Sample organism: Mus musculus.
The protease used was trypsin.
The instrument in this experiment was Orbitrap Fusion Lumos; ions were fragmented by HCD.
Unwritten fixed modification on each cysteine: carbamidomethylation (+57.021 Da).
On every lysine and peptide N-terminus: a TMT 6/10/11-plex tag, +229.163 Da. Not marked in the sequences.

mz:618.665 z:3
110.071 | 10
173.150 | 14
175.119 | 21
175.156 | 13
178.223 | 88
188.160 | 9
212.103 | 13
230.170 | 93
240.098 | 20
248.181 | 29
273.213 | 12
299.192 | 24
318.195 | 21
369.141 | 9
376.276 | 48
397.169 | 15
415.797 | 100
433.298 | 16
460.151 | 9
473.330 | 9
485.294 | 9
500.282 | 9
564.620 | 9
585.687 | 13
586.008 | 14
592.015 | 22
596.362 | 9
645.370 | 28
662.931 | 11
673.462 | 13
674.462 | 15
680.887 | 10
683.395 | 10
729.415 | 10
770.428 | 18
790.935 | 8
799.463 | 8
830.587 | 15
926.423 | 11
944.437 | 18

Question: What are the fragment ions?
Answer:
ion	m/z
y1	376.276
y3	830.587
y3 2+	415.797
y7 2+	645.370
y8 2+	680.887
y9 2+	729.415
b1	397.169
b7-H3PO4	926.423
p-H3PO4 3+	586.008
int(PCSD)	460.151
tag ion	230.170

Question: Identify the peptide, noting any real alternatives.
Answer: S(ph)PAPCSDPKK
Certainty: 99%

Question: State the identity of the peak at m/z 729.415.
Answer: The peak at m/z 729.415 is y9 2+: the last 9 residues (PAPCSDPKK), charge 2+.